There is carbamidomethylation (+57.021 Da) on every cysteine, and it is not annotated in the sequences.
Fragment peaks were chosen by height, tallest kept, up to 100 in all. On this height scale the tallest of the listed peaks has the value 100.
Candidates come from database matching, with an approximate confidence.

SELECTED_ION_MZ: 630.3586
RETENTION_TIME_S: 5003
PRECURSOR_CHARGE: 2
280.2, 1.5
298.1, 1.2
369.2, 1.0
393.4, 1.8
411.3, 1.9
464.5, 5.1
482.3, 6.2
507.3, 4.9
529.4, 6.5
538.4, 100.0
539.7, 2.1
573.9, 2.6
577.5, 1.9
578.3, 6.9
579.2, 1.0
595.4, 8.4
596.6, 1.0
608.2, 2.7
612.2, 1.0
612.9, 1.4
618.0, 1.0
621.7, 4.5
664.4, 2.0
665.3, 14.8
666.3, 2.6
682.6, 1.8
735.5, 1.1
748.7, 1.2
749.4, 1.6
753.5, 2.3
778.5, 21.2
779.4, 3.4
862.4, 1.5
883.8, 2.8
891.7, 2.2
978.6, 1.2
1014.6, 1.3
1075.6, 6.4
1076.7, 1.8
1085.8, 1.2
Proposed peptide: IAPSILSANFAR, 99%
Monoisotopic mass: 1258.7034 Da
Error: -0.6 ppm
From protein: Ribulose-phosphate 3-epimerase (rpe, A0A7V9Z4U6)
Residues: 4-15
Fragment annotation: 464.5 -> b5-H2O, 482.3 -> b5, 507.3 -> y4, 529.4 -> y10-H2O++, 538.4 -> y10++, 573.9 -> y11++, 578.3 -> y5, 579.2 -> y5 isotope, 595.4 -> b6, 596.6 -> b6 isotope, 664.4 -> b7-H2O, 665.3 -> y6, 666.3 -> y6 isotope, 753.5 -> b8, 778.5 -> y7, 779.4 -> y7 isotope, 1014.6 -> b10, 1075.6 -> y10, 1076.7 -> y10 isotope

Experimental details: The sample is from Thermaerobacillus caldiproteolyticus. Sample details: strain: 1A02591; material: culture supernatant (secretome); medium: casein medium (0.3% casein, 0.2% yeast extract, artificial seawater, pH 7.5); time: 12 h growth at 55°C; extract: TCA/acetone precipitated proteins, trypsin digest; genome: JAEILW000000000. Enzyme used for proteolysis: trypsin. Setup: LTQ Orbitrap Elite, CID. Fragment tolerance: 0.5 m/z.